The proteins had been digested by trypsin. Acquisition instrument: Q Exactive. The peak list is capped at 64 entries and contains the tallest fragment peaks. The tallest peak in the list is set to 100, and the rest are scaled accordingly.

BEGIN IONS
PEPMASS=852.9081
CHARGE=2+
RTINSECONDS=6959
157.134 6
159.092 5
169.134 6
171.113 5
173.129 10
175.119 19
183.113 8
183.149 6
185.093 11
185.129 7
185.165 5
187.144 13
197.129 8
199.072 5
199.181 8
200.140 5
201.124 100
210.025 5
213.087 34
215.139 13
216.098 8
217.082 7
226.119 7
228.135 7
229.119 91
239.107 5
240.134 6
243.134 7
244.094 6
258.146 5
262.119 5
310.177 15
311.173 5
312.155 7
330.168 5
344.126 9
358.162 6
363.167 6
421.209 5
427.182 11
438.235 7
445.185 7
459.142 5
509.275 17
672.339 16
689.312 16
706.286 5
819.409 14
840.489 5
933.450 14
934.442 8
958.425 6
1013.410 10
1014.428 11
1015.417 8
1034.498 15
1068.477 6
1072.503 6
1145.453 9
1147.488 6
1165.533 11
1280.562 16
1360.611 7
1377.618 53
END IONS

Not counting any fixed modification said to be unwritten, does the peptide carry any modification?
No modifications to list.

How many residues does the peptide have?
Its length is 14 residues.

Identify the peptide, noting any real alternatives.
DLVPDMTNFYAQYK
P(correct): 0.99

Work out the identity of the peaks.
- 310.177: y2 +YK
- 438.235: y3 +Q
- 509.275: y4 +A
- 672.339: y5 +Y
- 819.409: y6 +F
- 933.450: y7 +N
- 1034.498: y8 +T
- 1165.533: y9 +M
- 1280.562: y10 +D
- 1377.618: y11 +P
- 689.312: y11^2+
- 229.119: b2 +DL
- 421.209: y3-17
- 201.124: a2
- 169.134: internal VP-28
- 185.093: internal PD-28
- 197.129: internal VP
- 213.087: internal PD
- 216.098: internal TN
- 262.119: internal NF
- 312.155: internal VPD
- 344.126: internal PDM
- 363.167: internal TNF
- 706.286: internal PDMTNF

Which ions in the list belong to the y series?
y2, y3, y4, y5, y6, y7, y8, y9, y10 and y11.

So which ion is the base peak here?
Identity of m/z 201.124: a2 - the first 2 residues (DL), charge 1+, minus CO.

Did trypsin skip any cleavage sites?
Missed cleavages: none.

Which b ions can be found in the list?
b2.